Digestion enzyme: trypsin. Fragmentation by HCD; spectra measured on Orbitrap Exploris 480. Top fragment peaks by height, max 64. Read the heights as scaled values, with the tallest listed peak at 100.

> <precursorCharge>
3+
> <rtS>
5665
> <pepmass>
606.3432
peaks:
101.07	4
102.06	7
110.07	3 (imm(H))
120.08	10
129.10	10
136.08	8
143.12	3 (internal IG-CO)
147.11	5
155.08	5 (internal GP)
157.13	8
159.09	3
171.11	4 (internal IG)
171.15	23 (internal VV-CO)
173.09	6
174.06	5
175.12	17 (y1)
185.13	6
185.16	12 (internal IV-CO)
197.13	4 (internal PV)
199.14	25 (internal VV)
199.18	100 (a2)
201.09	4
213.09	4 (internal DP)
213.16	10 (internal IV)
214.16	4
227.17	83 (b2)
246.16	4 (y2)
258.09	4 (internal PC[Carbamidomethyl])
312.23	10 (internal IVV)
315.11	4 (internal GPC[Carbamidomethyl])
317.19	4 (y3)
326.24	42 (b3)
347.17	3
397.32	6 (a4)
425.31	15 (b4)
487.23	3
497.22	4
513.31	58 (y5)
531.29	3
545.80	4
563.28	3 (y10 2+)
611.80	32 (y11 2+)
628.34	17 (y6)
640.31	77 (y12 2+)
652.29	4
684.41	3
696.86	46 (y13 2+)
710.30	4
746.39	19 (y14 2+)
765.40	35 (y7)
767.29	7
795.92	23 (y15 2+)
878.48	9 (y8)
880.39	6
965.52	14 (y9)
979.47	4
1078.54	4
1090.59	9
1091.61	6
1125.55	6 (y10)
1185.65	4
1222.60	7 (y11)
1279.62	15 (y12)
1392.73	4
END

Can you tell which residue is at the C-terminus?
Arginine [R].

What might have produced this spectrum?
#1 LIVVIGPC[Carbamidomethyl]SIHDPVAAR 99%